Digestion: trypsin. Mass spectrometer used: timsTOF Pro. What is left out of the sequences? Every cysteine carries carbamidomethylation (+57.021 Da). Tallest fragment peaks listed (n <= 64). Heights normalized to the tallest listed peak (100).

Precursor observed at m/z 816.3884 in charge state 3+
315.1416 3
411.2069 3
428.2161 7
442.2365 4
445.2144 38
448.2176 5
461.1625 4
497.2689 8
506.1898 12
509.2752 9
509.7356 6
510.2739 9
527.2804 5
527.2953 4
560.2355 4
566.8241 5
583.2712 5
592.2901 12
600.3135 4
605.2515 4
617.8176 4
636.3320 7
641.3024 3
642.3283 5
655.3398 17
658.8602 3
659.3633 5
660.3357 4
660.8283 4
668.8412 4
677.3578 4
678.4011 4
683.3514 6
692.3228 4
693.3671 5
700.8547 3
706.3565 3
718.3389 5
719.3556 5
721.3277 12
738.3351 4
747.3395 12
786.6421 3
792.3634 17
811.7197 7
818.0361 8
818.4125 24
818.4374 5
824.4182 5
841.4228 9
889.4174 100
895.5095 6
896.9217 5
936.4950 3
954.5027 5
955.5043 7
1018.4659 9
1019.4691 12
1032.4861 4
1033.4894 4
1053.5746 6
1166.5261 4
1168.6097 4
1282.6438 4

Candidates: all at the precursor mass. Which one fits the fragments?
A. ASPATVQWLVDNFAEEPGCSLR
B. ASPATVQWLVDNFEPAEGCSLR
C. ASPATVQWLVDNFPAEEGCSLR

Candidate B. Per candidate, the matched b and y ions number 14 for A, 18 for B and 15 for C.

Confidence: fairly high
Interpreted peaks: b5 at 428.2161, y8++ at 445.2144, internal-PATVQ at 497.2689, internal-DNFE at 506.1898, b6-H2O at 509.2752, y9++ at 509.7356, b6 at 527.2804, internal-VQWL at 527.2953, y10++ at 583.2712, y5 at 592.2901, b7 at 655.3398, internal-PATVQW at 683.3514, y6 at 721.3277, y13-H2O++ at 738.3351, y13++ at 747.3395, y7 at 792.3634, b8 at 841.4228, y8 at 889.4174, y15++ at 896.9217, b9-H2O at 936.4950, b9 at 954.5027, y9 at 1018.4659, b10 at 1053.5746, b11 at 1168.6097, b12 at 1282.6438